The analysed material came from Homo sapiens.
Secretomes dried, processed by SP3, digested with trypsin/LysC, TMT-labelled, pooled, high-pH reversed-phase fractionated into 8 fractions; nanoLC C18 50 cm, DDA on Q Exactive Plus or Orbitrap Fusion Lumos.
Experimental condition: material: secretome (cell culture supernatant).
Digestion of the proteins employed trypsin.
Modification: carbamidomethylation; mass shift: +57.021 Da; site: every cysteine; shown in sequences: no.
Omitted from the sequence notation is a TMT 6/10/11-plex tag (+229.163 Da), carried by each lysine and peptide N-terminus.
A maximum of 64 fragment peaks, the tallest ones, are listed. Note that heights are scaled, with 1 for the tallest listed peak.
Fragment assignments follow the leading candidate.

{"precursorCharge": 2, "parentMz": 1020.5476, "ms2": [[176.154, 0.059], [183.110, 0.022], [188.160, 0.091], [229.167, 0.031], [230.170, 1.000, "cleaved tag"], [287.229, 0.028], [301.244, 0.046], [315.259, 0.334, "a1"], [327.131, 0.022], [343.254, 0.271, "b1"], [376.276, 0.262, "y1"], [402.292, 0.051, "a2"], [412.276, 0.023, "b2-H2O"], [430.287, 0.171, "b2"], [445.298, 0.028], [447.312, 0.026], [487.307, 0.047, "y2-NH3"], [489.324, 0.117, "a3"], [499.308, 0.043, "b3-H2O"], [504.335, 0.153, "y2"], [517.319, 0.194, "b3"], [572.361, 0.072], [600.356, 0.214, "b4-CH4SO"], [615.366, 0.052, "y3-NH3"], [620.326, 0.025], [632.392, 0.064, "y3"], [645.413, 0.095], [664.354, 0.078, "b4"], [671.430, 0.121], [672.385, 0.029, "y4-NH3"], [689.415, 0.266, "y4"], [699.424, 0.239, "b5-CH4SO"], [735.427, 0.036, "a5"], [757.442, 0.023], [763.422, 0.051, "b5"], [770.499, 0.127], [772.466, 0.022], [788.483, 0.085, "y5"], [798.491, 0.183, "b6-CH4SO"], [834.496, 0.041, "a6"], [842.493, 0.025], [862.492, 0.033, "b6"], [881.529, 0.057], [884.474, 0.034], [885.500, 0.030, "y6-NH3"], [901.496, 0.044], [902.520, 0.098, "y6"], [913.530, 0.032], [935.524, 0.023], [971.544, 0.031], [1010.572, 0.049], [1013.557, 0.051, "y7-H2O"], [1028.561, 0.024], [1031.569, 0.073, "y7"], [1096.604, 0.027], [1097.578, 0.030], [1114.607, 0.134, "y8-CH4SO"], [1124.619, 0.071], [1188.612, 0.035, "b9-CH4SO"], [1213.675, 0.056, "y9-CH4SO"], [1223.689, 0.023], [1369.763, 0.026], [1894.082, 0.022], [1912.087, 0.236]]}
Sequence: ISSM[Oxidation]VVM[Oxidation]ENVGQQK
Probability correct: 99%
Alternative assignments: none
Molecular formula: C80[13C]8H152N20[15N]2O28S2
Precursor error: +0.5 ppm
Explained intensity: 74%
Backbone bonds with an ion: 13 of 13
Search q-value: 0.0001
From protein: ATP-dependent DNA helicase Q1 (RECQL, P46063)
Residues whose order the peaks leave open: none